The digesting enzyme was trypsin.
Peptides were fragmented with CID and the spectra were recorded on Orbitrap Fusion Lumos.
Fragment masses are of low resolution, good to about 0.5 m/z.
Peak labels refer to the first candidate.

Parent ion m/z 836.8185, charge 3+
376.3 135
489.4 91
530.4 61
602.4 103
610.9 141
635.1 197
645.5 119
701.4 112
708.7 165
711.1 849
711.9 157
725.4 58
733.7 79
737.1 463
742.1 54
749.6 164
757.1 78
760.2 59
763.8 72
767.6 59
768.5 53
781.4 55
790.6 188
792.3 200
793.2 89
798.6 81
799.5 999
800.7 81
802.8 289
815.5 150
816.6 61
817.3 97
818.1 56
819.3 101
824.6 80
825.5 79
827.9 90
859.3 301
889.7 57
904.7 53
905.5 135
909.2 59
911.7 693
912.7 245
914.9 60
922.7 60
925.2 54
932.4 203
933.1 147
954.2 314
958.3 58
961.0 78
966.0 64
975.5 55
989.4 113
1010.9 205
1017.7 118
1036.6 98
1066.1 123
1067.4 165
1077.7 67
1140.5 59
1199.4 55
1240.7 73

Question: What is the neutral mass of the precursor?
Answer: The value is 2507.434 Da, the product of (m/z − 1.00728) and 3.

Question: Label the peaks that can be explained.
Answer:
y1 +K[+229.1629] 376.3
y2 +L 489.4
y3 +L 602.4
y4 +V 701.4
y6 +PL 911.7
y7++ +K[+229.1629] 635.1
y8++ +F 708.7
y9++ +G 737.1
y10++ +M 802.8
y11++ +L 859.3
y12++ +M[+15.9949] 932.4
y13++ +L 989.4
y14++ +G 1017.7
y15++ +P 1066.1
y15+++ 711.1
y16+++ +D 749.6
b7 792.3
b8 +L 905.5
b9 +M 1036.6
b11 +GF 1240.7
b12++ +K[+229.1629] 799.5
b14++ +PL 904.7
b15++ +V 954.2
b16++ +L 1010.9
b17++ +L 1067.4
b12-H2O++ 790.6
b7 13C 793.2
y6 13C 912.7

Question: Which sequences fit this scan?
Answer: FDDPGLM[+15.9949]LMGFK[+229.1629]PLVLLK[+229.1629] 99%

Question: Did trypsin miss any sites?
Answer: The peptide contains none.

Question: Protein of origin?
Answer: X-ray repair cross-complementing protein 6 (XRCC6, P12956), residues 340 to 357.

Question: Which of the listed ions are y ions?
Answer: y1, y2, y3, y4, y6, y7, y8, y9, y10, y11, y12, y13, y14, y15 and y16.

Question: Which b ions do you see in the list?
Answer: b7, b8, b9, b11, b12, b14, b15, b16 and b17.